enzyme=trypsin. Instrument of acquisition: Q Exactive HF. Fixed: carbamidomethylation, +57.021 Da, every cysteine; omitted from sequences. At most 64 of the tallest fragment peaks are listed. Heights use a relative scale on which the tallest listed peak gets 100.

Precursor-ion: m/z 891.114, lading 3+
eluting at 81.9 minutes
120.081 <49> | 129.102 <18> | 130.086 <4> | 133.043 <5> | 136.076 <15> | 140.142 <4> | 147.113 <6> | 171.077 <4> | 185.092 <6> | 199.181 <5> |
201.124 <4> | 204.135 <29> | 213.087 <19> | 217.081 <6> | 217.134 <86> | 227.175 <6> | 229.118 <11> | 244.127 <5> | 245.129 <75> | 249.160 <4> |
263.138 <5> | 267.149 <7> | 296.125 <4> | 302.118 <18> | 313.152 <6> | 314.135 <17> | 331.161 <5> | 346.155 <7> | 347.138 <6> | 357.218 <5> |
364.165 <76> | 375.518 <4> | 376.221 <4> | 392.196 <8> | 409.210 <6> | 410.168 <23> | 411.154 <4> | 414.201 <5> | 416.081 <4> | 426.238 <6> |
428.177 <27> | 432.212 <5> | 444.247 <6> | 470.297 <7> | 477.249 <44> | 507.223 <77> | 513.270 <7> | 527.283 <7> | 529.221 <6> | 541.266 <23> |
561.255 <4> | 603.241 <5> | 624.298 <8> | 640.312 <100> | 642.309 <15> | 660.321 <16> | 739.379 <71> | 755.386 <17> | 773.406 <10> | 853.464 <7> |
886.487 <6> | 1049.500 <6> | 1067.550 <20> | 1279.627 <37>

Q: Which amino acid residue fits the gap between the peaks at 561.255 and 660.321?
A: The gap is 99.066, which matches valine (V), residue mass 99.068.

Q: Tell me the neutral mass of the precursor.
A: Evaluating 3 × (m/z − 1.00728) gives 2670.320 Da.

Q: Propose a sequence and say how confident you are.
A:
1) LDTSSGVLLPFFDPDTNIVYLCGK, 0.99

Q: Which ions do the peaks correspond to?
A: 147.11: y1+; 204.14: y2+; 364.17: y3+; 477.25: y4+; 640.31: y5+; 739.38: y6+; 1067.55: y9+; 1279.63: y11+; 229.12: b2+; 561.26: b6+; 660.32: b7+; 773.41: b8+; 886.49: b9+; 129.10: y1-H2O+; 130.09: y1-NH3+; 346.16: y3-H2O+; 347.14: y3-NH3+; 642.31: b7-H2O+; 755.39: b8-H2O+; 201.12: a2+; 185.09: internal-DP-CO; 199.18: internal-LL-CO; 213.09: internal-DP; 217.08: internal-DT; 217.13: internal-PF-CO; 227.18: internal-LL; 244.13: internal-SGV; 245.13: internal-PF; 263.14: internal-VY; 296.13: internal-PDT-H2O; 314.14: internal-PDT; 331.16: internal-SSGV; 376.22: internal-IVY; 392.20: internal-PFF; 410.17: internal-FFD; 428.18: internal-PDTN; 507.22: internal-PFFD; 120.08: imm F; 133.04: imm C(cam); 136.08: imm Y